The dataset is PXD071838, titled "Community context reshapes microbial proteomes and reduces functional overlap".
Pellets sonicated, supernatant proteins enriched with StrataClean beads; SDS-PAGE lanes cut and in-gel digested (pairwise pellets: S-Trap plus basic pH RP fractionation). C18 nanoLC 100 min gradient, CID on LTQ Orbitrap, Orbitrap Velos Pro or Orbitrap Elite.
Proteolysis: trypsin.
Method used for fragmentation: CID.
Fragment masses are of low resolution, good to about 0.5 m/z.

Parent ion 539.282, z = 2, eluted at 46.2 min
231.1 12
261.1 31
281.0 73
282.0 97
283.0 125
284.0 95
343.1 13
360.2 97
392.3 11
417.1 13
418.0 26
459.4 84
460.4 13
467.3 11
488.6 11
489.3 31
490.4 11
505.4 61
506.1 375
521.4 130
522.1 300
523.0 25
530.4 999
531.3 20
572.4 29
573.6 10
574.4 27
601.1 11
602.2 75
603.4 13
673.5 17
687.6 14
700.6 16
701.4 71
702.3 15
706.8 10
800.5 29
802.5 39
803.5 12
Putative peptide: QFDDLVVNK (almost certain, 99%)
Cleavages seen: 5 of 8 | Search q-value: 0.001 | Taxon: Butyrivibrio fibrisolvens | Stretches of unproven order: Q1-F2, N8-K9
Peak labels: y2 = 261.1; y3 = 360.2; y4 = 459.4; y4 isotope = 460.4; b4-NH3 = 489.3; b4-NH3 isotope = 490.4; b4 = 506.1; prec-H2O++ = 530.4; y5 = 572.4; y5 isotope = 573.6; b5-NH3 = 602.2; b5-NH3 isotope = 603.4; b6-NH3 = 701.4; b6-NH3 isotope = 702.3; b7-NH3 = 800.5; y7 = 802.5; y7 isotope = 803.5